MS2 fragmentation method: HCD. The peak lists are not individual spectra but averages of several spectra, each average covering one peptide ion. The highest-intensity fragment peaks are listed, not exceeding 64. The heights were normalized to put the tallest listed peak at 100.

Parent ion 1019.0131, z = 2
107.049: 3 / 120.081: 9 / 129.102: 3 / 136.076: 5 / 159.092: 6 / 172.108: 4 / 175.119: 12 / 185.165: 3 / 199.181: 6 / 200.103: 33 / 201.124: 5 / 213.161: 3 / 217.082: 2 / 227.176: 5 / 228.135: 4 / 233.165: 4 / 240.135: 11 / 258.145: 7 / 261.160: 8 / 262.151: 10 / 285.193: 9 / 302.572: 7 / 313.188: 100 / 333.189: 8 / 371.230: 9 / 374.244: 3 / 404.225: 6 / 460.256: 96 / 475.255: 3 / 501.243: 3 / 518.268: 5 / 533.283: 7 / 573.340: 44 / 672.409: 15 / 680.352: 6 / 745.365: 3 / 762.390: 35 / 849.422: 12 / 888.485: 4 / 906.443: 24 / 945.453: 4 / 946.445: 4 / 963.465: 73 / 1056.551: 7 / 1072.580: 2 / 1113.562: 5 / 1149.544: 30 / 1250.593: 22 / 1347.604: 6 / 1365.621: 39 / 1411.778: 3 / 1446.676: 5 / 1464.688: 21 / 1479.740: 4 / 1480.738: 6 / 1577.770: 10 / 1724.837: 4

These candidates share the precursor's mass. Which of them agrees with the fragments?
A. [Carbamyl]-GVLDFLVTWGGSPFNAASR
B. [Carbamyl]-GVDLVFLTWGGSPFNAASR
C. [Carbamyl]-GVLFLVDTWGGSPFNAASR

Pick C, [Carbamyl]-GVLFLVDTWGGSPFNAASR.

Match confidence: 99%
Peak identities: {"313.188": "b3", "460.256": "b4", "963.465": "y10", "573.340": "b5", "1365.621": "y13", "762.390": "y7", "200.103": "b2", "1149.544": "y11", "906.443": "y9", "1250.593": "y12", "1464.688": "y14", "672.409": "b6", "175.119": "y1", "849.422": "y8", "262.151": "y2", "1577.770": "y15", "120.081": "imm. F", "285.193": "a3", "333.189": "y3", "261.160": "internal LF", "1056.551": "b9-H2O", "1347.604": "y13-H2O", "159.092": "imm. W", "404.225": "y4", "518.268": "y5", "1446.676": "y14-H2O", "233.165": "internal LF-CO", "172.108": "a2", "1724.837": "y16", "888.485": "b8", "946.445": "y10-NH3", "945.453": "y10-H2O", "475.255": "internal FLVD", "213.161": "internal VL", "374.244": "internal LFL", "501.243": "y5-NH3", "745.365": "y7-NH3", "185.165": "internal VL-CO", "217.082": "internal DT"}